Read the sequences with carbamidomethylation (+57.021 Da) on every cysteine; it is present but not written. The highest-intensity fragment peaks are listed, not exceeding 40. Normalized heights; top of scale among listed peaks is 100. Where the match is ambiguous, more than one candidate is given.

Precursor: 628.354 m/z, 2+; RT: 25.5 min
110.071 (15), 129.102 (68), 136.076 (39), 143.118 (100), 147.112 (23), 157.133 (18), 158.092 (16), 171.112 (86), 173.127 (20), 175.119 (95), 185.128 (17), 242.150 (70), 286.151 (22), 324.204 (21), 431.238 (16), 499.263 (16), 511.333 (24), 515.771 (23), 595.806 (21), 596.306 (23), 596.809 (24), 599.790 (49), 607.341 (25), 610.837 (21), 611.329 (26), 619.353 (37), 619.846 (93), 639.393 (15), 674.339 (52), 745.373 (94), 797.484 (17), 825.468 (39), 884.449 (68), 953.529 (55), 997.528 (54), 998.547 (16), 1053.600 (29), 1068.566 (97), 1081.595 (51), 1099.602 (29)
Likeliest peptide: AVALRAGWQQR
Chance of being right: 0.99
Modifications: none; Theoretical neutral mass: 1254.6945 Da; Explained intensity: 72%; Bond coverage: 8 of 10; Precursor neutral mass: 1254.693 Da; Order taken from the database: A1-V2, L4-R5
Fragment matches: 143.118 -> a2 | 157.133 -> internal AL-CO | 158.092 -> y1-NH3 | 171.112 -> b2 | 175.119 -> y1 | 185.128 -> internal AL | 242.150 -> b3 | 286.151 -> y2-NH3 | 431.238 -> y3 | 499.263 -> y8-NH3 2+ | 511.333 -> b5 | 619.353 -> precursor-H2O 2+ | 619.846 -> precursor-NH3 2+ | 639.393 -> b7 | 674.339 -> y5 | 745.373 -> y6 | 825.468 -> b8 | 884.449 -> y7-NH3 | 953.529 -> b9 | 997.528 -> y8-NH3 | 1053.600 -> a10 | 1068.566 -> y9-NH3 | 1081.595 -> b10

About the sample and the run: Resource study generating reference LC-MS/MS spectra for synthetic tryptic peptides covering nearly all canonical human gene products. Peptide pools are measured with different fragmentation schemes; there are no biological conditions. Recorded for this sample: run type: standard. Tandem mass spectra were obtained by HCD. Material: synthetic peptides.